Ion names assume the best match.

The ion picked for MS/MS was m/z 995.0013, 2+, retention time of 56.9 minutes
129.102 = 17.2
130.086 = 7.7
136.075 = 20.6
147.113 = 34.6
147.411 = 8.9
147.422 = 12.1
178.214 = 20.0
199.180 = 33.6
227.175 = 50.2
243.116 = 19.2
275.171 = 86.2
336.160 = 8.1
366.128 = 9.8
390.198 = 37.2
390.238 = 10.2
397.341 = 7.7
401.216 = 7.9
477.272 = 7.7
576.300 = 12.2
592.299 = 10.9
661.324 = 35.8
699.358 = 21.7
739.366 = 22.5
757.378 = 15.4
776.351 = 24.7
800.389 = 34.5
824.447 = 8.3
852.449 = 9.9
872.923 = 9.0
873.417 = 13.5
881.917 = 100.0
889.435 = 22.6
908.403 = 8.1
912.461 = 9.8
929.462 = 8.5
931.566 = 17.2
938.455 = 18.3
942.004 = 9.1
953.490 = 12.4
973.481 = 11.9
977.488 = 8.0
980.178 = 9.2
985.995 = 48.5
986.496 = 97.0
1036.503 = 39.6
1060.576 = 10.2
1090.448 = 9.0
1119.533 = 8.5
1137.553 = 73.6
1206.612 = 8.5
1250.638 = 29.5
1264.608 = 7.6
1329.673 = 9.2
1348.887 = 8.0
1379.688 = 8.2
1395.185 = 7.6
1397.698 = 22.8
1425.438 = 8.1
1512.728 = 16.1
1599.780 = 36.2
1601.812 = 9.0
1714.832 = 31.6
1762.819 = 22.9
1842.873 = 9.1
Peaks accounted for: 147.11 y1+; 275.17 y3+; 390.20 y4+; 661.32 y6+; 776.35 y7+; 889.44 y8+; 1036.50 y9+; 1137.55 y10+; 1250.64 y11+; 1397.70 y12+; 699.36 y12++; 1512.73 y13+; 800.39 y14++; 1762.82 y15+; 881.92 y15++; 938.46 y16++; 227.18 b2+; 390.24 b3+; 477.27 b4+; 592.30 b5+; 739.37 b6+; 852.45 b7+; 953.49 b8+; 1714.83 b14+; 1842.87 b16+; 129.10 y1-H2O+; 130.09 y1-NH3+; 1119.53 y10-H2O+; 1379.69 y12-H2O+; 872.92 y15-H2O++; 929.46 y16-H2O++; 199.18 a2+; 986.00 p-H2O++; 986.50 p-NH3++; 366.13 internal YSD; 136.08 Imm-Y; 873.42 y15-H2O++ isotope
Possible identities:
#1 LLYSDFLTFLDRDDGAK: 99%
Modifications: none; Mass error: -0.5 ppm; Bond coverage: 14 of 16; Measured neutral mass: 1987.988 Da

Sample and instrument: Conditions of this sample: run type: standard. These are HCD spectra. The peptides are synthetic standards.